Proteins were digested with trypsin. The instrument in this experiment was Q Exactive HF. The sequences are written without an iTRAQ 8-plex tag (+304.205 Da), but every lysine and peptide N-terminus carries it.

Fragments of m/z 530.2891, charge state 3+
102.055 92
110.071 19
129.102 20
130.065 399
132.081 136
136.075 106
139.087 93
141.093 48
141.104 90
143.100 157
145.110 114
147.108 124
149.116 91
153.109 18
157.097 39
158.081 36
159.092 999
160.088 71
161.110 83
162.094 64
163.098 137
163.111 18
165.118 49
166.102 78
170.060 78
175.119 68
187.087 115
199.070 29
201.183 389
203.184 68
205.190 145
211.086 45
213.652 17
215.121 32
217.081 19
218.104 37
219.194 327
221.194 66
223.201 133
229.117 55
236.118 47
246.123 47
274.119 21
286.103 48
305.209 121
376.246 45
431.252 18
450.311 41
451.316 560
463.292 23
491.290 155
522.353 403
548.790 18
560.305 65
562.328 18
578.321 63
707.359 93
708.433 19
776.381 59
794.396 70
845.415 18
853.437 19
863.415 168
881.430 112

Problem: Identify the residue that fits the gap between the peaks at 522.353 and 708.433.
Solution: Observed difference: 186.080. Matching residue: tryptophan (W). Residue mass: 186.079.

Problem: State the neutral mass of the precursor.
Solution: Multiplying (m/z − 1.00728) by 3 gives a neutral mass of 1587.845 Da.

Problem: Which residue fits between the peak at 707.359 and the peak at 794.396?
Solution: The gap comes to 87.037. The residue that fits is serine (S), residue mass 87.032.

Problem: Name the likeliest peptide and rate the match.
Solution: WSESSWAK
Confidence in the match: 0.99

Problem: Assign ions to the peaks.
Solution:
159.09  imm W
451.32  y1
522.35  y2
863.42  b5-H2O
491.29  b1
305.21  intact tag
881.43  b5
707.36  b3
102.06  imm E
794.40  b4
560.31  b2-H2O
578.32  b2
776.38  b4-H2O
246.12  int(SW-CO)
199.07  int(SE-H2O)
463.29  a1
274.12  int(SW)
853.44  a5
217.08  int(SE)
708.43  y3